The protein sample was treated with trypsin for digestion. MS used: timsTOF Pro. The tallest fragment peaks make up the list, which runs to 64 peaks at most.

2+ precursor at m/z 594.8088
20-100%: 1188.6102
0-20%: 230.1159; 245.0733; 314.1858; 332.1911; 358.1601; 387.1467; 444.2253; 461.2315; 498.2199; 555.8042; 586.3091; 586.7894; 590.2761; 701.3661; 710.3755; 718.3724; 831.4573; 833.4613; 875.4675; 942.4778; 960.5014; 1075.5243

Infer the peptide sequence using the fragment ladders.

The precursor has m/z 594.8088 and charge 2+, which gives a neutral mass of 1187.603 Da.

The y-ion series, read from the C-terminus, with a start of 19.018 (water plus a proton):
y 332.1911: +313.1733 = a gap of unknown composition
y 461.2315: +129.0404 = E
y 590.2761: +129.0446 = E
y 718.3724: +128.0963 = K
y 831.4573: +113.0849 = L/I
y 960.5014: +129.0441 = E
y 1075.5243: +115.0229 = D
Final y -> MH+: 113.09 = L/I

Sequence with mass gaps: LDELKEE<gap 313.1733>. Mass does not tell L from I, so L stands for either.

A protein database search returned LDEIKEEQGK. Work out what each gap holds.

313.1733 = QGK (calculated 313.175)
The peptide's calculated mass is 1187.603 Da.

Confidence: 99%
Assignments: 332.1911 [y3] | 358.1601 [b3] | 461.2315 [y4] | 590.2761 [y5] | 710.3755 [b6-H2O] | 718.3724 [y6] | 831.4573 [y7] | 942.4778 [y8-H2O] | 960.5014 [y8] | 1075.5243 [y9] | 1188.6102 [precursor]